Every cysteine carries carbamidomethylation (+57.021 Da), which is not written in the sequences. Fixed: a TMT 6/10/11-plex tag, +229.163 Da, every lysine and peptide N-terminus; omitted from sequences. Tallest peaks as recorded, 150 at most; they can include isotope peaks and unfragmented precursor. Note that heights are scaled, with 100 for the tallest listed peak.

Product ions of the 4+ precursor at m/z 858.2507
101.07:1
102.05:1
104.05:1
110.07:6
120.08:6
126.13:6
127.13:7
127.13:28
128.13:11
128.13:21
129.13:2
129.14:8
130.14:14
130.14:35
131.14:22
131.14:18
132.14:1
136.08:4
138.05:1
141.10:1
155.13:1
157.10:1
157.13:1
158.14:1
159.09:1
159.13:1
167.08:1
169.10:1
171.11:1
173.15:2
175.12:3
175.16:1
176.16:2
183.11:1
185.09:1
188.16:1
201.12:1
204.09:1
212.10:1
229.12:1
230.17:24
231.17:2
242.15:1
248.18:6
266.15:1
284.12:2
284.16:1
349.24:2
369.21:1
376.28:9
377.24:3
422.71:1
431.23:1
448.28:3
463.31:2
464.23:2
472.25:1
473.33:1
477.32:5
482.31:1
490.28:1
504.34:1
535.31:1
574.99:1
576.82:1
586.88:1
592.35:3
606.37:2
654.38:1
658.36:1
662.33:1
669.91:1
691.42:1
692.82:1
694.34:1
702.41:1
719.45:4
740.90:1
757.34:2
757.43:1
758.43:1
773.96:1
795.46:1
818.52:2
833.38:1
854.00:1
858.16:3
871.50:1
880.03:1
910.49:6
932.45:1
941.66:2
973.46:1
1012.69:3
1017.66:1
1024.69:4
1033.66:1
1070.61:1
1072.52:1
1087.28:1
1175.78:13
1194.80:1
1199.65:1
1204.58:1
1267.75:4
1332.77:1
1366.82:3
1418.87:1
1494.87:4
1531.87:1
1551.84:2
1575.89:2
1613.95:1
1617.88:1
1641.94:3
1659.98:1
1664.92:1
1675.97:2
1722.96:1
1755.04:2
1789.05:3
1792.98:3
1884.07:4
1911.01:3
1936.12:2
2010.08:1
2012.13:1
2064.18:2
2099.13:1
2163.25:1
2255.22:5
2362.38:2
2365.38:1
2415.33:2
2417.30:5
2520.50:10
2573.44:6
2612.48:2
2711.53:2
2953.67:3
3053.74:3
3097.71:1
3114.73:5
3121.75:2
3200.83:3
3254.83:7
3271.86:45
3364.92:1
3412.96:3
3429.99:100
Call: FASFIDKVQFLEQQN(deam)KVLETK
Assignment confidence: 95%
Close rivals: nothing close
Molecular formula: C148[13C]16H261N31[15N]4O43
Precursor error: +0.2 ppm
Explained intensity: 68%
Backbone bonds with an ion: 19 of 20
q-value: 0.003
From protein: Keratin, type II cytoskeletal 4 (KRT4, P19013)
Species: Homo sapiens
Neutral mass: 3428.974 Da
Stretches of unproven order: F4-I5
Fragment assignments:
  101.07 imm. Q
  102.05 imm. E
  120.08 imm. F
  126.13 reporter
  127.13 reporter
  127.13 reporter
  128.13 reporter
  128.13 reporter
  129.13 reporter
  129.14 reporter
  130.14 reporter
  130.14 reporter
  131.14 reporter
  131.14 reporter
  132.14 reporter M+1
  230.17 intact tag
  231.17 intact tag M+1
  349.24 a_1
  376.28 y_1
  377.24 b_1
  448.28 b_2
  477.32 y_2
  535.31 b_3
  606.37 y_3
  719.45 y_4
  773.96 y_9++
  795.46 b_5
  818.52 y_5
  854.00 precursor-NH3++++
  871.50 b_16+++
  910.49 b_6
  1070.61 b_14++
  1175.78 y_6
  1267.75 b_7
  1366.82 b_8
  1418.87 y_8
  1494.87 b_9
  1613.95 a_10
  1641.94 b_10
  1675.97 y_10
  1755.04 b_11
  1789.05 y_11
  1884.07 b_12
  1936.12 y_12
  2012.13 b_13
  2064.18 y_13
  2163.25 y_14
  2255.22 b_15
  2520.50 y_15
  2612.48 b_16
  2711.53 b_17
  2953.67 b_19
  3053.74 y_20
  3429.99 precursor

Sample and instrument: Derived from Homo sapiens. Recorded for this sample: material: esophageal biopsy; multiplexed: Barrett's esophagus, paired adjacent normal and non-Barrett's control biopsies. Cleaved with trypsin. Instrument: Q Exactive HF-X. Charge deconvolution was applied to those fragments whose charge was readable.